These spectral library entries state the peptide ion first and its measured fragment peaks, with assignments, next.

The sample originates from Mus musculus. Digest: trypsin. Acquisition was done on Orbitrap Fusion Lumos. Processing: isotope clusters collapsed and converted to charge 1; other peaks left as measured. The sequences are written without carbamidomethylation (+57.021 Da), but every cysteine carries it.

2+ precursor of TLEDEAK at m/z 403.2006
129.102	4	y_1-H2O
130.086	2	y_1-NH3
142.123	1	?
143.118	3	?
147.113	5	y_1
169.133	2	?
175.119	3	?
187.144	93	a_2
197.128	2	b_2-H2O
200.139	1	y_2-H2O
201.087	2	int(EA)
215.139	15	b_2
218.150	15	y_2
227.066	2	int(ED-H2O)
234.145	2	?
243.133	1	int(LE)
245.076	3	int(ED)
274.187	2	?
288.203	2	?
316.113	1	int(DEA)
329.181	5	y_3-H2O
347.192	7	y_3
356.108	4	int(EDE-H2O)
374.119	5	int(EDE)
427.145	1	?
445.157	2	int(EDEA)
462.219	15	y_4
573.251	21	y_5-H2O
591.261	100	y_5
704.345	28	y_6
Chance of being right: 0.99

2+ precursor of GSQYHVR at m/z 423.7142
110.071	2	imm H
117.066	1	a_2
127.050	1	b_2-H2O
129.102	17	?
130.086	5	?
131.081	4	?
136.076	2	imm Y
145.061	3	b_2
147.113	19	?
148.050	2	?
148.056	2	?
148.063	5	?
148.069	1	?
148.075	1	?
149.023	3	?
159.076	1	?
169.097	1	?
175.119	9	y_1
186.123	3	?
197.128	2	?
216.097	3	?
221.960	8	?
239.971	3	?
249.159	9	?
255.108	3	b_3-H2O
268.165	5	?
274.187	8	y_2
276.155	2	?
277.155	4	?
278.023	15	?
288.202	3	?
296.034	3	?
310.176	4	?
327.831	11	?
340.024	3	?
342.681	5	?
345.842	4	?
363.156	100	?
368.680	4	?
405.785	7	?
405.830	4	?
411.245	18	y_3
441.799	3	?
441.833	3	?
500.319	6	?
514.260	1	?
545.247	2	a_5
561.323	7	?
573.241	1	b_5
574.308	36	y_4
605.306	3	?
618.347	1	?
646.315	1	?
685.340	22	y_5-NH3
702.366	11	y_5
718.391	4	?
746.441	10	?
789.397	6	y_6
828.411	11	?
845.643	77	?
846.422	28	precursor
1013.572	2	?
1110.623	9	?
Chance of being right: 0.99